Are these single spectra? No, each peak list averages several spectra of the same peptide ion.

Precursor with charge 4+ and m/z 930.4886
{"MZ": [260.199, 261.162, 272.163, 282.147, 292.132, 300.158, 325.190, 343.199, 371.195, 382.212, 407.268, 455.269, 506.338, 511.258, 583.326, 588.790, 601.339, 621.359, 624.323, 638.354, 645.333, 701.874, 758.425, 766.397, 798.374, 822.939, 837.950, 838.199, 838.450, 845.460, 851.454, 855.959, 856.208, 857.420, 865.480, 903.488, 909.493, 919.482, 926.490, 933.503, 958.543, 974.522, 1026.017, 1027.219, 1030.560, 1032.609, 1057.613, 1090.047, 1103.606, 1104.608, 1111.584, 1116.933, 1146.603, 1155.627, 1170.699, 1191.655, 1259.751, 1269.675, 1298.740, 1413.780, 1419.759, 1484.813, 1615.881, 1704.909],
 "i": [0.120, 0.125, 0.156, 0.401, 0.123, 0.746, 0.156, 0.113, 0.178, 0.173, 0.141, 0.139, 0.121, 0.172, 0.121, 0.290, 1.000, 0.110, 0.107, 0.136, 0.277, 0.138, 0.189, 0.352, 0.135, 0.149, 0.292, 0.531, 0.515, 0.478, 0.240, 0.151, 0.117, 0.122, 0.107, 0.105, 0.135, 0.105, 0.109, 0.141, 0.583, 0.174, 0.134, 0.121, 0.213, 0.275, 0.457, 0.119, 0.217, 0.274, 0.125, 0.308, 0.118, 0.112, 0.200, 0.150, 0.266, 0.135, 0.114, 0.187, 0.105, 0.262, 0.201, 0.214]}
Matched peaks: 260.199 is y2 | 261.162 is FL internal | 272.163 is a3 | 282.147 is b3-H2O | 292.132 is GYA internal | 300.158 is b3 | 325.190 is APGV internal | 343.199 is a4 | 371.195 is b4 | 382.212 is PGVQ internal | 407.268 is y3 | 506.338 is y4 | 511.258 is PGVQE internal | 621.359 is y5 | 758.425 is y6 | 845.460 is y7 | 909.493 is y16 2+ | 958.543 is y8 | 1030.560 is y18 2+ | 1057.613 is y9 | 1116.933 is y31 3+ | 1155.627 is y20 2+ | 1170.699 is y10 | 1298.740 is y11 | 1413.780 is y12 | 1419.759 is y26 2+ | 1484.813 is y13 | 1704.909 is y15
Peptide matches:
- EGIAPGVQETADAVAHLIELGYADQLVLSHDVFLK (0.99)
PTMs: none
Molecular formula: C168H264N42O53
Monoisotopic mass: 3717.9254 Da
Matched intensity: 45%
Residues whose order the peaks leave open: E1-I3, P5-E9, T10-A15, H16-L17, I18-E19, G21-Y22, L34-K35

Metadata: Source organism: Escherichia coli. Fragment ions were generated by HCD.